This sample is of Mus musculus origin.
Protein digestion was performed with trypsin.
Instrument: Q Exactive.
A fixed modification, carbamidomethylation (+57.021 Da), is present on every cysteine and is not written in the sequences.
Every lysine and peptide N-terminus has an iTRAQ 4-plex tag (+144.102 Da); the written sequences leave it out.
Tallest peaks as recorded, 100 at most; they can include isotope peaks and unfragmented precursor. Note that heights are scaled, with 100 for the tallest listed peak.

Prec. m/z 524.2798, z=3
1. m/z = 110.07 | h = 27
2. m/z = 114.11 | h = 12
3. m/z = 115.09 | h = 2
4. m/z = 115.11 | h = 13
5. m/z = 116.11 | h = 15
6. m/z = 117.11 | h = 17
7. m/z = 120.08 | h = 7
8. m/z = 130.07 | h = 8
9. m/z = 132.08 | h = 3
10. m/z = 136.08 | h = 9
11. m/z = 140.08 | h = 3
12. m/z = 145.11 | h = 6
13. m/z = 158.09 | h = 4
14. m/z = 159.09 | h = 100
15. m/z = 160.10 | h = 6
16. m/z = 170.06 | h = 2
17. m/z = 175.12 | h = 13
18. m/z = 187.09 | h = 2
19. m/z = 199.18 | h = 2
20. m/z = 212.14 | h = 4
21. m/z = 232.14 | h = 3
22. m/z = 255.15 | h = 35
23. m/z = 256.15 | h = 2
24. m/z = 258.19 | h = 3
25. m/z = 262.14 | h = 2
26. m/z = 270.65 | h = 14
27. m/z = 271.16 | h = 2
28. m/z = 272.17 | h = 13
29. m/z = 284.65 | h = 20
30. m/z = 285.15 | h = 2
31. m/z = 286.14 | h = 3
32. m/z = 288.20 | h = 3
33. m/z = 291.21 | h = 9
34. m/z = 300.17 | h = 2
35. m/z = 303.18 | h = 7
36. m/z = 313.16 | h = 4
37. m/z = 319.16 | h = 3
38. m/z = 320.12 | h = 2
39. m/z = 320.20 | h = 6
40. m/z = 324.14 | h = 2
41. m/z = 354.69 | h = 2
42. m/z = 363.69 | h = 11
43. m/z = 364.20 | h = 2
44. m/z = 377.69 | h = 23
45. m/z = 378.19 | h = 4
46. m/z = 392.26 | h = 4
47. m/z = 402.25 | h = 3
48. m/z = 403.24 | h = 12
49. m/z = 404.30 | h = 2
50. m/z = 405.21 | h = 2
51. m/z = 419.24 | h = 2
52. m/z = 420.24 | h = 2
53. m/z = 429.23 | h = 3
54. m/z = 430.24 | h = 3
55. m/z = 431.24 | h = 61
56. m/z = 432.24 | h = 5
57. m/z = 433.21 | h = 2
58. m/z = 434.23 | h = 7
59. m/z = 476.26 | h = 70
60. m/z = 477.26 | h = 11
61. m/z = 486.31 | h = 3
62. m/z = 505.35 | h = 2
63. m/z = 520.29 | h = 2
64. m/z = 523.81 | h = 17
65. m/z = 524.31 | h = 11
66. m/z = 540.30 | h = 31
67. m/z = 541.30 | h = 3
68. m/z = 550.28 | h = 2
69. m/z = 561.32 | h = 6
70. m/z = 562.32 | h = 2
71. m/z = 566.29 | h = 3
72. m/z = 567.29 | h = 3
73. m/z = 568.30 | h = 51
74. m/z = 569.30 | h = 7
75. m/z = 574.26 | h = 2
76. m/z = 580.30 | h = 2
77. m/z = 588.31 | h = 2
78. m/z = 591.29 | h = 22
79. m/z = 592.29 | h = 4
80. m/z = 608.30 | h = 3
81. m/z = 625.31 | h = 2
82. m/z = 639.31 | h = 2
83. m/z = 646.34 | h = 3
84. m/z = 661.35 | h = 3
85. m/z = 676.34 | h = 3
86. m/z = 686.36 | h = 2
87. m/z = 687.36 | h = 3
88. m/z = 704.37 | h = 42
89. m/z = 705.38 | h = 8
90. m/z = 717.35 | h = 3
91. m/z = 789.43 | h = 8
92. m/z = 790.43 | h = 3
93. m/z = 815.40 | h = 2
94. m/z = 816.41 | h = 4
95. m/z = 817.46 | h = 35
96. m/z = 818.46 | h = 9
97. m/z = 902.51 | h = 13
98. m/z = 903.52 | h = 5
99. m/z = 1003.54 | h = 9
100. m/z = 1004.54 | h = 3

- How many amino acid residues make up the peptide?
  A total of 12 residues.

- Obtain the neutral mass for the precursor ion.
  (m/z − 1.00728) × 3 = 1569.818 Da.

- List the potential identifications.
  1. SAQHWLLDGFPR: 99%

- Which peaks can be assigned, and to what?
  y1 175.12, y2 272.17, y3 419.24, y4 476.26, y5 591.29, y6 704.37, y7 817.46, y8 1003.54, b1 232.14, b2 303.18, b3 431.24, b4 568.30, b4++ 284.65, b5++ 377.69, b6++ 434.23, y1-NH3 158.09, y2-NH3 255.15, y5-NH3 574.26, y6-H2O 686.36, y11-H2O++ 661.35, b4-H2O 550.28, a3 403.24, a4 540.30, LDG internal 286.14, WL internal 300.17, DGF internal 320.12, HW internal 324.14, LDGF internal 433.21, immonium H 110.07, immonium F 120.08, immonium W 159.09, cleaved tag 145.11, tag reporter 114.11, tag reporter 115.11, tag reporter 116.11, tag reporter 117.11, immonium W M+1 160.10, y2-NH3 M+1 256.15, b4++ M+1 285.15, b5++ M+1 378.19, b3 M+1 432.24, y4 M+1 477.26, a4 M+1 541.30, b4 M+1 569.30, y5 M+1 592.29, y6 M+1 705.38, y7 M+1 818.46, y8 M+1 1004.54

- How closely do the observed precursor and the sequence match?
  m/z (calc) = 524.2797; error = +0.1 ppm.

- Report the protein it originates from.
  Adenylate kinase 4, mitochondrial (Ak4, Q9WUR9), residues 81 to 92.

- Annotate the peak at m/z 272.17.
  The ion observed at m/z 272.17 is y2. It represents the last 2 residues (PR), charge 1+.